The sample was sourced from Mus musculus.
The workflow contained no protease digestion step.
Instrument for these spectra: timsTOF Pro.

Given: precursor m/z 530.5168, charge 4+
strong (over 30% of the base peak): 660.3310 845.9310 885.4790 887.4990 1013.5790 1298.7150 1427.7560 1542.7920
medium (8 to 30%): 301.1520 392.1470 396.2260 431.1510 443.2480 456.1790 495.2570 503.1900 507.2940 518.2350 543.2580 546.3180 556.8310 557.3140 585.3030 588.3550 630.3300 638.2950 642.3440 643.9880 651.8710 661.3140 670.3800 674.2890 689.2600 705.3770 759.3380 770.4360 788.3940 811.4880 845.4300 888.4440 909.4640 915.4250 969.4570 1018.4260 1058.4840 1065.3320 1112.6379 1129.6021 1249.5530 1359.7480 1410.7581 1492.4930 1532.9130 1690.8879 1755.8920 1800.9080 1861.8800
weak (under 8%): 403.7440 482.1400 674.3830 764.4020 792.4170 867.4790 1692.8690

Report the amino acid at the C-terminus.
Lysine, i.e. K.

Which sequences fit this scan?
{"TAEQFDEWVKPKDMLGPK": "99%"}

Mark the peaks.
660.3310 y6
885.4790 y8
443.2480 y8++
1013.5790 y9
507.2940 y9++
1112.6379 y10
556.8310 y10++
1298.7150 y11
1427.7560 y12
1542.7920 y13
845.4300 y14++
909.4640 y15++
770.4360 y7-H2O
867.4790 y8-H2O
1410.7581 y12-NH3
705.3770 y12-H2O++
1800.9080 y15-NH3
674.2890 b6-H2O
431.1510 internal-DEW
585.3030 internal-PKDML

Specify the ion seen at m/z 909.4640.
The signal at m/z 909.4640 corresponds to y15++, namely the last 15 residues (QFDEWVKPKDMLGPK), charge 2+.

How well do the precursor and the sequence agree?
Taking 530.5187 as the calculated m/z, the error equals -3.5 ppm.

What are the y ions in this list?
y6, y8, y9, y10, y11, y12, y13, y14 and y15.

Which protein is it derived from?
Fumarate hydratase, mitochondrial (Fh, P97807), residues 490 to 507; number of other genes with the same peptide: 1.